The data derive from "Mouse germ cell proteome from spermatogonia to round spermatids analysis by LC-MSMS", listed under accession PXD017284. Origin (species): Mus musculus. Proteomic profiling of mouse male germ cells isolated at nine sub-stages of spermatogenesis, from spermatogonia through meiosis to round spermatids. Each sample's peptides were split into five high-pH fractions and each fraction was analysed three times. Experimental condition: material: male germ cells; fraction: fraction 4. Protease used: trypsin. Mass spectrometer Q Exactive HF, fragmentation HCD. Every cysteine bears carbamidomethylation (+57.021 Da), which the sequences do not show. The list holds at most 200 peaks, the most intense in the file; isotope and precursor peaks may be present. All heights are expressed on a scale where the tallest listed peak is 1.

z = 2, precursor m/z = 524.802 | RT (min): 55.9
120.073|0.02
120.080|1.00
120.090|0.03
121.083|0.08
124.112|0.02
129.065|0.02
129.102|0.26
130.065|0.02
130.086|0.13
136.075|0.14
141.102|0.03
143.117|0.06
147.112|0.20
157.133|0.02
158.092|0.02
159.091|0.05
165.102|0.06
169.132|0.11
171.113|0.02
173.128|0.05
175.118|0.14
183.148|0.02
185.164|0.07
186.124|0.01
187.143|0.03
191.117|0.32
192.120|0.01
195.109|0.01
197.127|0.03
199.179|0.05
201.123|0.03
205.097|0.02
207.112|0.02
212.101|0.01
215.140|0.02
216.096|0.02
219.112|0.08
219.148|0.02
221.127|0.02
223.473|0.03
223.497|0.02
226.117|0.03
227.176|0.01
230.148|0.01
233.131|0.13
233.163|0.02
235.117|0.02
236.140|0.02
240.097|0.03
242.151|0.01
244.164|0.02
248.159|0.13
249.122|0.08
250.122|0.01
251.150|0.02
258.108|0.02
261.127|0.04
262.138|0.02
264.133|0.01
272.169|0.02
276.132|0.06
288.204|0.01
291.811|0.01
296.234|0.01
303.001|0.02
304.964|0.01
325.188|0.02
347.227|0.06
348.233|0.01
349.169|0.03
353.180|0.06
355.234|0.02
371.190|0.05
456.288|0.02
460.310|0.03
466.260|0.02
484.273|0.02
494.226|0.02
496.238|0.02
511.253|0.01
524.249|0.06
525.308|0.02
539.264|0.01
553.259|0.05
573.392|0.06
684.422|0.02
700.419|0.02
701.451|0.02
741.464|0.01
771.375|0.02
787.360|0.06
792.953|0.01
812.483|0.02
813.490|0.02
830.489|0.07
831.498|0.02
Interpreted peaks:
y1 +K	147.112
y2 +T	248.159
y3 +V	347.227
y4 +L	460.310
y5 +L	573.392
y6 +Q	701.451
y7 +E	830.489
b2 +AF	219.112
y1-H2O	129.102
y1-NH3	130.086
y2-H2O	230.148
y6-NH3	684.422
y7-H2O	812.483
a2	191.117
int. VT-CO	173.128
int. LL-CO	199.179
int. VT	201.123
int. LL	227.176
int. EQ-H2O	240.097
int. EQ	258.108
int. EQL-H2O	353.180
int. QLL	355.234
int. EQL	371.190
int. EQLL	484.273
F immonium	120.080
F immonium isotope	121.083
a2 isotope	192.120
y3 isotope	348.233
y7-H2O isotope	813.490
y7 isotope	831.498
Likeliest peptide: AFEQLLVTK, 99%
Modifications: none | Calculated monoisotopic mass: 1047.5964 Da | Source protein: snRNA-activating protein complex subunit 4 (Snapc4, Q8BP86) | Order not shown by the fragments: A1-F2